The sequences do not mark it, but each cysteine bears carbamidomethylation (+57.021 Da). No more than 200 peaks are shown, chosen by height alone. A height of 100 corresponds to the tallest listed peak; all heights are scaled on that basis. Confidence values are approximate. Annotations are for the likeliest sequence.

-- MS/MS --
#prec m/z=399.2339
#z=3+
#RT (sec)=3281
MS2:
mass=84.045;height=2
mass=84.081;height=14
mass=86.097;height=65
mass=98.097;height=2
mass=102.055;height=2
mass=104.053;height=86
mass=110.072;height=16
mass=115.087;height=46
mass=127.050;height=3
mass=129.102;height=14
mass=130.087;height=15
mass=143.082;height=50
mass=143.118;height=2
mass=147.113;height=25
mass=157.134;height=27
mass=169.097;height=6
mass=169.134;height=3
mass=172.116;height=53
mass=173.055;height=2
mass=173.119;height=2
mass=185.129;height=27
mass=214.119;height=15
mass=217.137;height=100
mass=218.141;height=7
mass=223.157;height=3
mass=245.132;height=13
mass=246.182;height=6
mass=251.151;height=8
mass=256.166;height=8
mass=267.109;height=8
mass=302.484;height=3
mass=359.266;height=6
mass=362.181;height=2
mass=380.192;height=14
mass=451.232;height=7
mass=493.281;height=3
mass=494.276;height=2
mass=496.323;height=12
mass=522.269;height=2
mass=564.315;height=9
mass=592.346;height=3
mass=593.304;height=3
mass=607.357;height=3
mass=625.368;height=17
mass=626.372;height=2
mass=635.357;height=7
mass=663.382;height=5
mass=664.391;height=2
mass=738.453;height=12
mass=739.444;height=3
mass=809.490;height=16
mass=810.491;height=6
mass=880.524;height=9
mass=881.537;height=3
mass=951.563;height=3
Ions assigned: 147.113 [y1], 246.182 [y2], 359.266 [y3], 496.323 [y4], 625.368 [y5], 738.453 [y6], 809.490 [y7], 880.524 [y8], 951.563 [y9], 245.132 [b2], 129.102 [y1-H2O], 130.087 [y1-NH3], 607.357 [y5-H2O], 217.137 [a2], 115.087 [internal AA-CO], 143.082 [internal AA], 157.134 [internal LA-CO], 185.129 [internal LA], 214.119 [internal AAA], 223.157 [internal HI-CO], 251.151 [internal HI], 256.166 [internal LAA], 267.109 [internal EH], 362.181 [internal LEH-H2O], 380.192 [internal LEH], 451.232 [internal ALEH], 84.045 [imm E-H2O], 84.081 [imm K-NH3], 86.097 [imm L/I], 102.055 [imm E], 104.053 [imm M], 110.072 [imm H], 218.141 [a2 isotope], 626.372 [y5 isotope], 810.491 [y7 isotope]
Candidate sequences:
  MLAAALEHIVK [very high]
Molecular formula: C54H94N14O14S | Share of listed intensity explained: 85% | Cleavages seen: 9 of 10 | Source protein: RNA-binding protein (NMQ05_09680, A0ACD4B1L2) | Residues: 1-11

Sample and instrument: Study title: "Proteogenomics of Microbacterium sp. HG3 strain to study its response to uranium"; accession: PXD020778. The sample was taken from Microbacterium sp. Experimental condition: strain: HG3. The protease here was trypsin. The measurements were made on Q Exactive HF.